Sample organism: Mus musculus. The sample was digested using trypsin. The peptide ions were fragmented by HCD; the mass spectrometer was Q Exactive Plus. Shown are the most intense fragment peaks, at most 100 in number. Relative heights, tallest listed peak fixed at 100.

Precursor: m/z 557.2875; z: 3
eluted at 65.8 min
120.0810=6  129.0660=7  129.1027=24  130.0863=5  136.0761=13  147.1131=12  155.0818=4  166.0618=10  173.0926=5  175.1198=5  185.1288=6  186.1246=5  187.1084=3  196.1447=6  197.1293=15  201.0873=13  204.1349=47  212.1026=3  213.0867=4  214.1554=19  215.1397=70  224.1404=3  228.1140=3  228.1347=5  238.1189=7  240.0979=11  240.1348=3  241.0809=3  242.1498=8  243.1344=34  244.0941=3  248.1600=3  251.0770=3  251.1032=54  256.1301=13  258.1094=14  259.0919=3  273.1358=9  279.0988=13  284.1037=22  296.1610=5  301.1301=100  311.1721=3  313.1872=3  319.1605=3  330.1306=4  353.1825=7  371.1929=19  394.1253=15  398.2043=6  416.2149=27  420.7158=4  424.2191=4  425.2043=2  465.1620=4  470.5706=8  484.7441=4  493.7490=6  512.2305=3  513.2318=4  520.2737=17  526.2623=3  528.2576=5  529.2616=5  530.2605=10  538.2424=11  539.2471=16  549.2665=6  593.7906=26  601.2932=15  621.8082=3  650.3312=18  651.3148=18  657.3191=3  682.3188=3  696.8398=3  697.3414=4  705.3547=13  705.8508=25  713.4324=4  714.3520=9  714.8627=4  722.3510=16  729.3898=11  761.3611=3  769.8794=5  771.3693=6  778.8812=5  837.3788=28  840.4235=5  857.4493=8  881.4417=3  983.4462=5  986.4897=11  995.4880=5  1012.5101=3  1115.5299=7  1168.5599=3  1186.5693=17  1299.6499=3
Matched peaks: 147.1131 (y1), 204.1349 (y2), 319.1605 (y3), 416.2149 (y4), 530.2605 (y5), 601.2932 (y6), 729.3898 (y7), 857.4493 (y8), 986.4897 (y9), 493.7490 (y9²⁺), 1115.5299 (y10), 1186.5693 (y11), 593.7906 (y11²⁺), 1299.6499 (y12), 650.3312 (y12²⁺), 778.8812 (y14²⁺), 243.1344 (b2), 371.1929 (b3), 129.1027 (y1-H2O), 130.0863 (y1-NH3), 186.1246 (y2-H2O), 187.1084 (y2-NH3), 398.2043 (y4-H2O), 513.2318 (y5-NH3), 840.4235 (y8-NH3), 420.7158 (y8-NH3²⁺), 484.7441 (y9-H2O²⁺), 549.2665 (y10-H2O²⁺), 1168.5599 (y11-H2O), 705.3547 (y13-H2O²⁺), 705.8508 (y13-NH3²⁺), 769.8794 (y14-H2O²⁺), 353.1825 (b3-H2O), 215.1397 (a2), 173.0926 (internal AE-CO), 185.1288 (internal IA), 201.0873 (internal AE), 212.1026 (internal NP), 213.0867 (internal PD), 214.1554 (internal QI-CO), 240.0979 (internal EQ-H2O), 241.0809 (internal EE-H2O), 242.1498 (internal QI), 258.1094 (internal EQ), 259.0919 (internal EE), 313.1872 (internal QIA), 330.1306 (internal AEE)
Call: LEQIAEEQKANPDGK (secure, 99%)
Share of listed intensity explained: 52% | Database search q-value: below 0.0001 | Protein match: RNA-binding protein Raly (Raly, Q64012) | Observed mass: 1668.841 Da | Residues the ladder does not order: none
Probable co-eluting peptide: DYDAMGSQTK (2+, m/z 558.24): 248.1600 (y2), 279.0988 (b2), 394.1253 (b3), 465.1620 (b4), 520.2737 (y5), 651.3148 (y6), 722.3510 (y7), 837.3788 (y8)